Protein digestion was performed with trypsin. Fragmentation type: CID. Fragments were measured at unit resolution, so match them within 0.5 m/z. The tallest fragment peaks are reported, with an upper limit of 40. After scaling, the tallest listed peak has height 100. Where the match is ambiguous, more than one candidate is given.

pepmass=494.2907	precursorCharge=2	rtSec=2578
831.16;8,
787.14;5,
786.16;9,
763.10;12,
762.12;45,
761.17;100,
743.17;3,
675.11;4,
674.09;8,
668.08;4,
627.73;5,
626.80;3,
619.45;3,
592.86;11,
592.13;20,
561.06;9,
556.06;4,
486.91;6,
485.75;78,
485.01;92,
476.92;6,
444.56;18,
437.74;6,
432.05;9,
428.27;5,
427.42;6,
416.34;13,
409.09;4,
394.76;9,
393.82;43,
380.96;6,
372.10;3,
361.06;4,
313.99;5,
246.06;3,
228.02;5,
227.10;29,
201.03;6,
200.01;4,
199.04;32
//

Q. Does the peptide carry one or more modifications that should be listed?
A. No modification to report.

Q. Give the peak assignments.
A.
mz,ion
246.06,y2
432.05,y4
561.06,y5
674.09,y6
761.17,y7
437.74,y8^2
227.10,b2
313.99,b3
556.06,b5
743.17,y7-H2O
409.09,b4-H2O
199.04,a2
485.01,precursor-H2O^2
675.11,y6 iso1
762.12,y7 iso1

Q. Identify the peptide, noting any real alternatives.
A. LLSLEGEVK [near certain, 99%]

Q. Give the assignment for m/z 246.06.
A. At m/z 246.06 the ion is y2, which denotes the last 2 residues (VK), charge 1+.

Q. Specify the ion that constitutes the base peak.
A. The m/z 761.17 peak is y7, meaning the last 7 residues (SLEGEVK), charge 1+.

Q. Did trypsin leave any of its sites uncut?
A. No, none.